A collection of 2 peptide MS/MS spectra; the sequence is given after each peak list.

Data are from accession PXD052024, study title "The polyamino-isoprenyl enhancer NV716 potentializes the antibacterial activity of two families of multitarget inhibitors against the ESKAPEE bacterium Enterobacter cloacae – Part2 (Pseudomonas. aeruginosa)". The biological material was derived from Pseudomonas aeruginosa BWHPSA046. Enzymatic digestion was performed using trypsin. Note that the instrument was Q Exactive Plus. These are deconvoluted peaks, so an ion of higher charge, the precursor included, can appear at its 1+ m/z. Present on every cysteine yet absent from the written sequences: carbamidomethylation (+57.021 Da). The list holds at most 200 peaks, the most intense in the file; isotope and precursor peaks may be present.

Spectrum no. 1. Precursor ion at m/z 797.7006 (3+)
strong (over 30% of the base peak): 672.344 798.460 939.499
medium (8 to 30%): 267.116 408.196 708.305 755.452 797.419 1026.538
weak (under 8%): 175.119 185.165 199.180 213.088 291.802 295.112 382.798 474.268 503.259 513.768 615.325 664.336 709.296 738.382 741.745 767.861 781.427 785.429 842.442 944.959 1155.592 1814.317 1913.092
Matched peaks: {"175.119": "y1", "213.088": "internal DP", "267.116": "a2", "295.112": "b2", "408.196": "b3", "513.768": "y11++", "615.325": "y6", "672.344": "y7", "708.305": "b6", "785.429": "y8", "842.442": "y9", "939.499": "y10", "1026.538": "y11", "1155.592": "y12"}
Shortlist:
* M(+15.99)FINADPDAGTSESPGIGGPTGQR | 0.90
Modifications: oxidation on M1

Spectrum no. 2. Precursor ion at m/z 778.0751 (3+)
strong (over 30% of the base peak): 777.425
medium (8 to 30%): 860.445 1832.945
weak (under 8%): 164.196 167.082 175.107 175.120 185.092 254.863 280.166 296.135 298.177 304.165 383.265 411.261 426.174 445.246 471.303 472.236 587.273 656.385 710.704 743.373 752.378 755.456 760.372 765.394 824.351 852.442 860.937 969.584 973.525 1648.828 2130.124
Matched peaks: {"175.107": "a2", "175.120": "y1", "185.092": "b2-H2O", "280.166": "internal PSI-H2O", "298.177": "internal PSI", "411.261": "internal PSII", "471.303": "y4", "656.385": "y6", "755.456": "y7", "860.445": "y16++", "969.584": "y9", "973.525": "y18++", "1648.828": "y15", "1832.945": "y17", "2130.124": "y20"}
Shortlist:
* TTPSIIAYTNDGETLVGQPAKR | 0.99
Modifications: none; Taxon: Pseudomonas aeruginosa